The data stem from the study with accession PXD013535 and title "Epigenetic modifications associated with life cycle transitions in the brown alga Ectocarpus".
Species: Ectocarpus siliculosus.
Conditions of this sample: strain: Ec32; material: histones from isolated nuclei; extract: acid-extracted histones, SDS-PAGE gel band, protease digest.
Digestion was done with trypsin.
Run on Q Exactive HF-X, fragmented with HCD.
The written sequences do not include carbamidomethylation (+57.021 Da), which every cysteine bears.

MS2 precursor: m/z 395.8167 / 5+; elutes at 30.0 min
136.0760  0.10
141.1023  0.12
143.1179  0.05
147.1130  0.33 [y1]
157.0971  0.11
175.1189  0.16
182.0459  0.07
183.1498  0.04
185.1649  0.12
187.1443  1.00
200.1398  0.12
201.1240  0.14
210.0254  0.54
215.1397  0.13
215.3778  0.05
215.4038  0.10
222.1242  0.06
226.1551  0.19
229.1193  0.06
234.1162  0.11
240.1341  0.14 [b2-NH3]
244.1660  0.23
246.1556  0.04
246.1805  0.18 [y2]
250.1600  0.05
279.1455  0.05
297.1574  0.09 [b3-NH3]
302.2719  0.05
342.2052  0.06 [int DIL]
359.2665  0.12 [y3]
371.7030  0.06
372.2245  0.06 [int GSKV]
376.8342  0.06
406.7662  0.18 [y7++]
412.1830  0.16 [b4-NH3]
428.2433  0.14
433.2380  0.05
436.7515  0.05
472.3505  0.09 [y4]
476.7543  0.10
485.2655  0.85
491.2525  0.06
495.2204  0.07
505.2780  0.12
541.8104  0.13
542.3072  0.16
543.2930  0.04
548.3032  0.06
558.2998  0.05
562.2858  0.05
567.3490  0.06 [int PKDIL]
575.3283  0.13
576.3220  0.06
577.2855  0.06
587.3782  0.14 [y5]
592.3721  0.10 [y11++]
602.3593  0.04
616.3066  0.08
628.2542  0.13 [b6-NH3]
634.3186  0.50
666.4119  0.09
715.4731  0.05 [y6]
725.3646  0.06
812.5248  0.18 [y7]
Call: QKGDTDM[+15.9949]GSKVPKDILVK
Reliability: fairly high, 90%
Error: +0.8 ppm
Explained intensity: 23%
Backbone bonds with an ion: 8 of 17
Organism: Ectocarpus siliculosus
Precursor neutral mass: 1974.047 Da
Order not fixed by the main ion series: Q1-M7, G8-V11